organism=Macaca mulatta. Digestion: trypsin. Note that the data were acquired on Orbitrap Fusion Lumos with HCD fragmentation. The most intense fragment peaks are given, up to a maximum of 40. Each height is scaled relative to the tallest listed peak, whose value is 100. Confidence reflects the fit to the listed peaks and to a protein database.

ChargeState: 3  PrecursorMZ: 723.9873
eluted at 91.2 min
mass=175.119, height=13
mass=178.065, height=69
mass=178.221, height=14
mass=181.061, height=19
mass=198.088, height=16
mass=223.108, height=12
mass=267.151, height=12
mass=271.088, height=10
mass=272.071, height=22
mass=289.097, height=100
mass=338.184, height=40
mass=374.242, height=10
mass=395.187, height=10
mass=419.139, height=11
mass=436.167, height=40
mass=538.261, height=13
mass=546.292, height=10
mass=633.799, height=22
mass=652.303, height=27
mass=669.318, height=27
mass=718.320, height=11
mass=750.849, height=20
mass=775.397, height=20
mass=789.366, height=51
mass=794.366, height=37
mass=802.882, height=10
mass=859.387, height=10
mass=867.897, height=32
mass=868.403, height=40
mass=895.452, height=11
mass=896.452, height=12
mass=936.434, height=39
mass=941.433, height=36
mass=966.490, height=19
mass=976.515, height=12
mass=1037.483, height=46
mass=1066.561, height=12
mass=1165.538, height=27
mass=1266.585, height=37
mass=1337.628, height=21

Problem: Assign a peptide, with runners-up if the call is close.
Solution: C[Carbamidomethyl]QFFSYATQTFHNAEYR (0.99)

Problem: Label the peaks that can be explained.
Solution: 289.097 = b2, 789.366 = y6, 1037.483 = y8, 868.403 = y14 2+ iso1, 436.167 = b3, 338.184 = y2, 936.434 = y7, 794.366 = y13 2+, 1266.585 = y10, 941.433 = y15 2+, 867.897 = y14 2+, 652.303 = y5, 669.318 = y11 2+, 1165.538 = y9, 272.071 = b2-NH3, 633.799 = y10 2+, 1337.628 = y11, 750.849 = y12 2+, 538.261 = y4, 175.119 = y1, 419.139 = b3-NH3, 859.387 = y14-NH3 2+, 271.088 = b2-H2O, 395.187 = y6 2+

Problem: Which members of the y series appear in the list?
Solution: y1, y2, y4, y5, y6, y7, y8, y9, y10, y11, y12, y13, y14 and y15.

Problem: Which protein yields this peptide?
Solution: Plasma kallikrein (KLKB1, A0A1D5Q7U7), residues 147 to 163; number of other genes with the same peptide: 1.